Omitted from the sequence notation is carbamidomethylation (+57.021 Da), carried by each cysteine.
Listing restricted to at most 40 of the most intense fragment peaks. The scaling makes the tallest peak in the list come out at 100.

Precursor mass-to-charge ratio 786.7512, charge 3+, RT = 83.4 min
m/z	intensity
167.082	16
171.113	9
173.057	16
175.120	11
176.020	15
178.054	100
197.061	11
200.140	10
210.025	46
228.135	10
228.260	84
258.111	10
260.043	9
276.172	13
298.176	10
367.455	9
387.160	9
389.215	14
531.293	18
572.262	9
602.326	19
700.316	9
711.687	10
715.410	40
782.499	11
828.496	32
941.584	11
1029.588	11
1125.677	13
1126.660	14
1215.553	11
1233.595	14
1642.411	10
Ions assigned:
| m/z | ion |
|---|---|
| 715.410 | y7 |
| 828.496 | y8 |
| 602.326 | y6 |
| 531.293 | y5 |
| 1233.595 | b11 |
| 389.215 | y3 |
| 1125.677 | y11 |
| 1215.553 | b11-H2O |
| 941.584 | y9 |
| 258.111 | b2 |
| 298.176 | internal PSL |
| 700.316 | b13-H2O++ |
| 387.160 | b3-H2O |
Suggested sequence: EQFKPTDATTNPSLILAAANQK
ID confidence: 0.90
Precursor error: +3.8 ppm
Cleavages seen: 8 of 21
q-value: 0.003
Protein match: Transaldolase (LOC112452466, A0A6J1PGT0)
Residues: 35-56
Observed mass: 2357.232 Da
Peptide ends: one end was not made by the enzyme
Residues the ladder does not order: E1-Q2, F3-N11, P12-S13, N20-K22

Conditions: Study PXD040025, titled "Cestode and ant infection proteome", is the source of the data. Sample from Temnothorax nylanderi. Protease for the digest: trypsin. MS/MS on Q Exactive HF, fragmentation by HCD.